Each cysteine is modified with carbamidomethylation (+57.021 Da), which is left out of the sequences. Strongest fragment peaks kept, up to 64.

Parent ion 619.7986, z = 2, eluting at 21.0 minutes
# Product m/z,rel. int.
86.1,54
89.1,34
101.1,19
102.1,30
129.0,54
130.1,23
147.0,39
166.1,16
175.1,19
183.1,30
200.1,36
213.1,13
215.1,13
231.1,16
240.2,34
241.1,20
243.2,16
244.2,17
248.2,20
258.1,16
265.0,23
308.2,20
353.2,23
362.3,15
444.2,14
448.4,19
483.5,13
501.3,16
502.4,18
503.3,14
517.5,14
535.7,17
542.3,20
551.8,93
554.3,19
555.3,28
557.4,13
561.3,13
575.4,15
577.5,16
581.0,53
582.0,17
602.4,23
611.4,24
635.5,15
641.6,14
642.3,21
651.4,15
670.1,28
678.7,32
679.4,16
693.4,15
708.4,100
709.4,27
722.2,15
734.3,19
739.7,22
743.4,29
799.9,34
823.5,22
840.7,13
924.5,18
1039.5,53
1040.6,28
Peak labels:
- y1 +K, 147.0
- y2 +T, 248.2
- y4 +TV, 448.4
- y5 +Y, 611.4
- y6 +P, 708.4
- y7 +D, 823.5
- y8 +T, 924.5
- y9 +D, 1039.5
- b2 +AQ, 200.1
- y1-H2O, 129.0
- y2-NH3, 231.1
- b2-NH3, 183.1
- y6 13C, 709.4
- y9 13C, 1040.6
Ranking:
* AQDTDPYTVTK | secure, 99%
Modifications: none
Formula: C53H83N13O21
Calculated mass: 1237.5826 Da
Bond coverage: 8 of 10
Protein match: Uncharacterized protein (TGME49_213388, S8F8Y2)
Measured neutral mass: 1237.583 Da
Residues whose order the peaks leave open: A1-Q2, T8-V9

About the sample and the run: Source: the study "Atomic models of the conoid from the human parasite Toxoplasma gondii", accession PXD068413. Species: Toxoplasma gondii. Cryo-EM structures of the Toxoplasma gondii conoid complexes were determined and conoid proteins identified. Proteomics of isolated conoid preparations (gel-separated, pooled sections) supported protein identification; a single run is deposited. The proteins were cleaved with trypsin. Run on Orbitrap Eclipse. Expect fragment mass errors of up to 0.5 m/z.